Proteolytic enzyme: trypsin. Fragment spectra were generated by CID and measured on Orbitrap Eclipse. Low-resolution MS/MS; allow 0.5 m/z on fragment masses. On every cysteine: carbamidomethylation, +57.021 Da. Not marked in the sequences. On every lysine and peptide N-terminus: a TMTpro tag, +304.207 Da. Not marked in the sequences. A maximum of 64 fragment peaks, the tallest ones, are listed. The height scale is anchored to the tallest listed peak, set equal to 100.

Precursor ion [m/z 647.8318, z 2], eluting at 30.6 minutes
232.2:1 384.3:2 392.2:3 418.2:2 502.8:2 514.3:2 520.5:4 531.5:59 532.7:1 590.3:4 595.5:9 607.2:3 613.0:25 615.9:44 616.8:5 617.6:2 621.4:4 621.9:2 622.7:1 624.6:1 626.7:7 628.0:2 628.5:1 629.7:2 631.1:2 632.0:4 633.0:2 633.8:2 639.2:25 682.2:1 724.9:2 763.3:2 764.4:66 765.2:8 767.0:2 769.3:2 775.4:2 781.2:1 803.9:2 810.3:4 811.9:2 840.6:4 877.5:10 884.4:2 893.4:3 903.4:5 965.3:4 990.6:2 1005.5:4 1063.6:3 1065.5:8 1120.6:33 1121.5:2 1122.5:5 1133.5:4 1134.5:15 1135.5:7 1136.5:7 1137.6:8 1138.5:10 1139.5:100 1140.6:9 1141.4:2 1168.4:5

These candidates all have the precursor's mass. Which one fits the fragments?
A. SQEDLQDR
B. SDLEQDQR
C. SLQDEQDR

(A)

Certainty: almost certain
What each peak is:
* 764.4 = b4
* 531.5 = y4
* 1120.6 = b7
* 639.2 = p-H2O^2
* 877.5 = b5
* 903.4 = y7
* 1005.5 = b6
* 621.4 = a3
* 392.2 = b1
* 1121.5 = b7 M+1
* 418.2 = y3